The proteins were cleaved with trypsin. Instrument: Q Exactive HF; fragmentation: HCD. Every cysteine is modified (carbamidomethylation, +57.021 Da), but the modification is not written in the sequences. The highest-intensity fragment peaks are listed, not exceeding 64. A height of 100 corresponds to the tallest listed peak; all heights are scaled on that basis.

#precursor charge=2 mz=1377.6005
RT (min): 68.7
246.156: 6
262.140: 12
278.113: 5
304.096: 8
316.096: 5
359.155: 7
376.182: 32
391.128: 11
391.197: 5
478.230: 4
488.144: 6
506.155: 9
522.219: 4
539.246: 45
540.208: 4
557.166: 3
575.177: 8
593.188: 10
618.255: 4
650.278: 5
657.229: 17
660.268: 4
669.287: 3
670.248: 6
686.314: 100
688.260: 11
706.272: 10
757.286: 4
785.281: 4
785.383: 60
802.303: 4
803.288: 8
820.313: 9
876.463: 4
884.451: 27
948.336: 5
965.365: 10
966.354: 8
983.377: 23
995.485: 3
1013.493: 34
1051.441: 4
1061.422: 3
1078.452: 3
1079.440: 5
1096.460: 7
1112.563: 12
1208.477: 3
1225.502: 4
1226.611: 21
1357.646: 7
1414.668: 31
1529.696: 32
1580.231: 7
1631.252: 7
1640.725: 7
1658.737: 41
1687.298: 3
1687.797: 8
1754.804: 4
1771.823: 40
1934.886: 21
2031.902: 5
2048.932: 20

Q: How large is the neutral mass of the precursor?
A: 2753.186 Da = 2 × (m/z − 1.00728).

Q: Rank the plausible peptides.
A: DSMGDSLNYLEDGMNVEVVFYNDK
ID confidence: confident

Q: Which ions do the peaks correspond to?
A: 686.314: y5, 785.383: y6, 539.246: y4, 1658.737: y14, 1771.823: y15, 1013.493: y8, 1529.696: y13, 376.182: y3, 1414.668: y12, 884.451: y7, 983.377: b9, 1226.611: y10, 1934.886: y16, 2048.932: y17, 1112.563: y9, 262.140: y2, 391.128: b4, 688.260: b7-H2O, 706.272: b7, 965.365: b9-H2O, 593.188: b6, 820.313: b8, 506.155: b5, 966.354: b9-NH3, 803.288: b8-NH3, 575.177: b6-H2O, 304.096: int MGD, 1357.646: y11, 1096.460: b10, 1640.725: y14-H2O, 359.155: y3-NH3, 488.144: b5-H2O, 1079.440: b10-NH3, 278.113: int NY, 2031.902: y17-NH3, 316.096: b3-H2O, 391.197: int LNY, 802.303: b8-H2O, 1225.502: b11, 540.208: int FYND, 1754.804: y15-NH3, 522.219: y4-NH3, 478.230: int SLNY, 1078.452: b10-H2O, 669.287: y5-NH3, 1208.477: b11-NH3, 995.485: y8-H2O

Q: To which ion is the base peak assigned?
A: m/z: 686.314 | Ion: y5 | Description: the last 5 residues (FYNDK), charge 1+